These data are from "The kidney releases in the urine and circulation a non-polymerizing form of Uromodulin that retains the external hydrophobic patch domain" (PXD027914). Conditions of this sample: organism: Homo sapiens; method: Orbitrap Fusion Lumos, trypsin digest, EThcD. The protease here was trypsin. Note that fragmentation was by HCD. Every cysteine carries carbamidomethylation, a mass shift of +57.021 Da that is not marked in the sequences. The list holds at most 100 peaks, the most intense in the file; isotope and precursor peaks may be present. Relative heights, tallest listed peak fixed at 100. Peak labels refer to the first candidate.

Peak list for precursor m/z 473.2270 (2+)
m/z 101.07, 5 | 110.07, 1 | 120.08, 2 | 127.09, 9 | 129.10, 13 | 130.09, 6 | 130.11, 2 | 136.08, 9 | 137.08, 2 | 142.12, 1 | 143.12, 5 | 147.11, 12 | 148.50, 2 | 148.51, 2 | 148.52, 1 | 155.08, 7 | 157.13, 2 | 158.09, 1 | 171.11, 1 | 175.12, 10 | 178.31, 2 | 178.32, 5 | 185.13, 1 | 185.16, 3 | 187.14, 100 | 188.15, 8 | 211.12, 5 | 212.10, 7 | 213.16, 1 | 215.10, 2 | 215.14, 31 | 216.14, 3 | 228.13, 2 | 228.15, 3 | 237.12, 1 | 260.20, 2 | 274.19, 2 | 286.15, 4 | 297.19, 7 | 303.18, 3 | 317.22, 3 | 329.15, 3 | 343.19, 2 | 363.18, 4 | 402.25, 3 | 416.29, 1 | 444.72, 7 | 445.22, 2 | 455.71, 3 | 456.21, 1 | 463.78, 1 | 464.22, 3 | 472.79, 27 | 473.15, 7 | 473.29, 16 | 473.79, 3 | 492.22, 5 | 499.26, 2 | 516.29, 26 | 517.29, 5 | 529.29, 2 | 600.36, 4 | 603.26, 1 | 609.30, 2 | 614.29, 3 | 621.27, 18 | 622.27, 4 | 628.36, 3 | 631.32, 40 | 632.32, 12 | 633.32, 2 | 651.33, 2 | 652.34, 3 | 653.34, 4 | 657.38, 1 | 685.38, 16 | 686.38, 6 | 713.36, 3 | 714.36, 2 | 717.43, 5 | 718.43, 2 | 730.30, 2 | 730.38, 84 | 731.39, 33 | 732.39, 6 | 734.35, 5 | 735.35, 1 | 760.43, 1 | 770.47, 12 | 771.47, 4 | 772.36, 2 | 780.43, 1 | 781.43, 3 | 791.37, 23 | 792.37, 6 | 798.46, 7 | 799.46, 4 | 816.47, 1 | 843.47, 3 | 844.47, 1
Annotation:
  175.12 y_1 +R
  363.18 y_3 +GM
  492.22 y_4 +E
  621.27 y_5 +E
  734.35 y_6 +L
  791.37 y_7 +G
  444.72 y_8^2 +P
  155.08 b_2 +GP
  212.10 b_3 +G
  158.09 y_1-17
  603.26 y_5-18
  127.09 a_2
  464.22 precursor-18^2
  445.22 y_8^2 isotope
  622.27 y_5 isotope
  735.35 y_6 isotope
  792.37 y_7 isotope
Leading candidate: GPGLEEGMR
Assignment confidence: 0.99
Intensity explained: 15%
Cleavages seen: 7 of 8
Precursor neutral mass: 944.439 Da
Order taken from the database: G7-M8
Likely interfering peptide: TLVDNVQR/2 at m/z 472.76, with b_2 215.14, y_2 303.18, y_3 402.25, y_4 516.29, y_5 631.32, y_6 730.38, y_7 843.47